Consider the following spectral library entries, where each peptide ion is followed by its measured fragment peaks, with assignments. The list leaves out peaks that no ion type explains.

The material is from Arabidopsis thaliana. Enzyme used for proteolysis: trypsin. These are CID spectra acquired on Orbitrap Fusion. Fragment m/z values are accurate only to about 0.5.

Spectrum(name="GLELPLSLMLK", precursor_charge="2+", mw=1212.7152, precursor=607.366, mass=[801.47,413.24,802.52,914.60,385.17,598.70,522.22,1043.62,915.53,823.44,391.31,504.27], abundance=[100,31,22,18,17,17,12,10,7,5,5,5], assignment=["y7","b4","y7 iso1","y8","a4","precursor-H2O 2+","y9 2+","y9","y8 iso1","b8","y3","y4"])
Match confidence: 0.99